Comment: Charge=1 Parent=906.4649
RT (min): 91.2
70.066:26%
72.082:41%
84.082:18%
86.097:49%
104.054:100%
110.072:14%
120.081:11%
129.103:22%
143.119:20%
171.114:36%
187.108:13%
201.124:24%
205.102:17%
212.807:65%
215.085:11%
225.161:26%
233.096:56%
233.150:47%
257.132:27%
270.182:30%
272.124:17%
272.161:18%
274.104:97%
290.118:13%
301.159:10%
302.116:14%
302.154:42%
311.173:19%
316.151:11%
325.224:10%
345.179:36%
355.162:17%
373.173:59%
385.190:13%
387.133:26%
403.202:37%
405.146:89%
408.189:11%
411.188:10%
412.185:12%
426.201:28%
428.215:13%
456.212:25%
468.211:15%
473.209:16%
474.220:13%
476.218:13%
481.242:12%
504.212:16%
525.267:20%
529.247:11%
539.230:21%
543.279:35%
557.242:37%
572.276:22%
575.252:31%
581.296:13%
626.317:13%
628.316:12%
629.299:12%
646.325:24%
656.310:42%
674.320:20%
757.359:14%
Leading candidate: GLMTGDVTI, almost certain, 99%
Mods: none
Theoretical neutral mass: 905.4528 Da
Precursor error: +5.3 ppm
Matched intensity: 50%
Cleavages seen: 5 of 8
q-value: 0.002
Source protein: Exosome RNA helicase MTR4 (MTREX, P42285)
Precursor neutral mass: 905.458 Da
Residues whose order the peaks leave open: G1-L2, G5-D6, T8-I9
Marked peaks: 104.054 is immonium M, 274.104 is internal TGD, 405.146 is internal MTGD, 373.173 is internal TGDV, 86.097 is immonium L/I, 233.150 is y2, 302.154 is b3, 656.310 is b7-H2O, 72.082 is immonium V, 403.202 is b4, 557.242 is b6-H2O, 171.114 is b2, 575.252 is b6, 646.325 is a7, 674.320 is b7, 143.119 is a2, 272.124 is internal GDV, 757.359 is b8-H2O, 290.118 is internal MTG, 385.190 is b4-H2O, 316.151 is internal DVT

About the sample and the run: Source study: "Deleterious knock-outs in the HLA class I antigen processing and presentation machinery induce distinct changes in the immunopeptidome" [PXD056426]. Source organism: Homo sapiens. Sample details: strain: HAP1; material: cultured cells; extract: HLA class I immunopeptides (W6/32 immunoprecipitation). Protease treatment was omitted before the peptides were measured. The mass spectrometer used was Q Exactive HF, with HCD as the fragmentation method.